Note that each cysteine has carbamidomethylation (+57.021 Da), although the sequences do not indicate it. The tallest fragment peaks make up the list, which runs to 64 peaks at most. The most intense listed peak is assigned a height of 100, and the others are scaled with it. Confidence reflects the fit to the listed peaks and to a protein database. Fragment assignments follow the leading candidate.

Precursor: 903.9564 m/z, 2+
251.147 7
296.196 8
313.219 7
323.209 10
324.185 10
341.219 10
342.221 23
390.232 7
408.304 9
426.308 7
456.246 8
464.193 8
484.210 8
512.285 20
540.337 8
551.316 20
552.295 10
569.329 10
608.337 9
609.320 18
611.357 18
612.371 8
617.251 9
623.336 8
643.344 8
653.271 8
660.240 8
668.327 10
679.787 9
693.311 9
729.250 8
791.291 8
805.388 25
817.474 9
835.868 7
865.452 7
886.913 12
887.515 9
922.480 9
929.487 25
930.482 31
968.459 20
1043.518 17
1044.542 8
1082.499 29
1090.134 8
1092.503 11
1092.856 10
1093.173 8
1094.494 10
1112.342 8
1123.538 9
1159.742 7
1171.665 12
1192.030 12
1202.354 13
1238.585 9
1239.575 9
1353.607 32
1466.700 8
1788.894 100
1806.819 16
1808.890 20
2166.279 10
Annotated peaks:
313.219: a3
323.209: b3-18
341.219: b3
464.193: y3
551.316: b5-18
552.295: b5-17
569.329: b5
608.337: b6-18
609.320: b6-17
805.388: y6
968.459: y7
1082.499: y8
1238.585: y10
1353.607: y11
1466.700: y12
First choice: QLVIDGVNYLIDCER [0.99]
Chemical formula: C78H127N21O26S | Mass error: +0.0 ppm | Explained intensity: 27% | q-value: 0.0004 | Source protein: Creatine kinase U-type, mitochondrial (Ckmt1, P30275) | Protein positions: 385-399 | Taxon: Mus musculus | Cleavage: one end was not made by the enzyme

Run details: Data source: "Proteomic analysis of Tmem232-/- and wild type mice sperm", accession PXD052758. Sampled organism(s): Mus musculus. Sample conditions: material: sperm from caudal epididymis; time: 8 weeks old; multiplexed genotypes: Tmem232 knockout and wild type. Peptides were generated by digestion with trypsin. The spectra were recorded on timsTOF Pro. The software merged each recognised isotope cluster into one peak at charge 1.